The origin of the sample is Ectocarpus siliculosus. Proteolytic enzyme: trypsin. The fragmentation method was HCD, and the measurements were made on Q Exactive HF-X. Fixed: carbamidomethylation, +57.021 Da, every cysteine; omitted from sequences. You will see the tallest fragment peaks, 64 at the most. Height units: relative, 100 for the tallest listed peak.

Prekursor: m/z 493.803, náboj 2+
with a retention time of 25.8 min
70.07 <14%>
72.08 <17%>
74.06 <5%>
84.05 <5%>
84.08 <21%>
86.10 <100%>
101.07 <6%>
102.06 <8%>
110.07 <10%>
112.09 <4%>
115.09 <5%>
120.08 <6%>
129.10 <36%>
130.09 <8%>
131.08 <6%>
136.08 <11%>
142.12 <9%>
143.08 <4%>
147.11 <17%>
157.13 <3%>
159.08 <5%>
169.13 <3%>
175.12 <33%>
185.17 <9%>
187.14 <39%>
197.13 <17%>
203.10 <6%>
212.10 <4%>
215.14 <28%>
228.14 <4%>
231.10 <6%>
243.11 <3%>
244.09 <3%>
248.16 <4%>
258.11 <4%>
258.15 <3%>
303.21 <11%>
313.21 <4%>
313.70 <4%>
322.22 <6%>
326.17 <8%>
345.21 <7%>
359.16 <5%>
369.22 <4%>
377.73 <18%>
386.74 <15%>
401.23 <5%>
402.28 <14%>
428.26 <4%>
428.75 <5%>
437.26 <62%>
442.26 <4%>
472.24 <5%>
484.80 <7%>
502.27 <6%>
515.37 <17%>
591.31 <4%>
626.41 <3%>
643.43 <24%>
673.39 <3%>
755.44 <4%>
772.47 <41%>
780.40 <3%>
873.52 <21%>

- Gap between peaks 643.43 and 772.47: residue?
  The spacing comes out at 129.04. That corresponds to glutamate (E), residue mass 129.04.

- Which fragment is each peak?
  175.12 [y1 +R], 303.21 [y2 +K], 402.28 [y3 +V], 515.37 [y4 +L], 643.43 [y5 +Q], 322.22 [y5^2], 772.47 [y6 +E], 386.74 [y6^2], 873.52 [y7 +T], 437.26 [y7^2], 215.14 [b2 +IT], 472.24 [b4 +EQ], 313.70 [y5-17^2], 755.44 [y6-17], 377.73 [y6-18^2], 428.26 [y7-18^2], 428.75 [y7-17^2], 197.13 [b2-18], 326.17 [b3-18], 187.14 [a2], 484.80 [precursor-18^2], 203.10 [TE-28 internal], 231.10 [TE internal], 258.11 [EQ internal], 72.08 [immonium V], 74.06 [immonium T], 84.05 [immonium E-18], 84.08 [immonium K-17], 86.10 [immonium L/I], 101.07 [immonium Q], 102.06 [immonium E], 112.09 [immonium R-17]

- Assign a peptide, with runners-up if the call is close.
  ITEQLVKR, 0.99

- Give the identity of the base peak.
  The identity of the m/z 86.10 peak is immonium L/I: the immonium ion of leucine or isoleucine.